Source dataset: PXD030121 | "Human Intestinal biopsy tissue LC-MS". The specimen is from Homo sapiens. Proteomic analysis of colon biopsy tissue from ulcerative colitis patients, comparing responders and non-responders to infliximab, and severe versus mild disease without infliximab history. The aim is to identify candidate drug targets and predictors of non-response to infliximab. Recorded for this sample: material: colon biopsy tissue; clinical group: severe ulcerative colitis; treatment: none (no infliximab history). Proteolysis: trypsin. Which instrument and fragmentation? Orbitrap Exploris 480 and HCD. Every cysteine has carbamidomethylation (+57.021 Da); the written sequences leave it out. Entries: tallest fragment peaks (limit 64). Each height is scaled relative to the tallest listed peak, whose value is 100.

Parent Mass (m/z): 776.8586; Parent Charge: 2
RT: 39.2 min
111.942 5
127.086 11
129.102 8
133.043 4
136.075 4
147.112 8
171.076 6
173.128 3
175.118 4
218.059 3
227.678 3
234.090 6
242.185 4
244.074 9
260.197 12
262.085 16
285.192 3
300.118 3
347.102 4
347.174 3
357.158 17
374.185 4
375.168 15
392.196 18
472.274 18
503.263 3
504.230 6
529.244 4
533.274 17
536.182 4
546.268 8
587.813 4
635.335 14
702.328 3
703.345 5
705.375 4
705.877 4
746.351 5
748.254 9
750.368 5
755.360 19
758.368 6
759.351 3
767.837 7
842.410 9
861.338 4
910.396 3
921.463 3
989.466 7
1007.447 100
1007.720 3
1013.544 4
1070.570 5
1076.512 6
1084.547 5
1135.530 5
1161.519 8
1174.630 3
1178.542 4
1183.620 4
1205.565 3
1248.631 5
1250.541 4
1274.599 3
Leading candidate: CTLK[Carbamyl]PCDYPDIK (0.90)
Mods: carbamylation on K4 | Share of listed intensity explained: 58% | Backbone bonds with an ion: 9 of 11 | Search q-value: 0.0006 | Organism: Homo sapiens
Assignments: 129.102 y1-18; 133.043 a1; 136.075 immonium Y; 147.112 y1; 234.090 a2; 242.185 y2-18; 244.074 b2-18; 260.197 y2; 262.085 b2; 285.192 internal-LK[Carbamyl]; 347.174 a3; 357.158 b3-18; 375.168 b3; 472.274 y4; 504.230 y8^2; 529.244 b4-17; 536.182 internal-PCDY; 546.268 b4; 635.335 y5; 748.254 internal-PCDYPD; 750.368 y6; 910.396 y7; 1007.447 y8; 1161.519 y9-17; 1178.542 y9; 1274.599 y10-17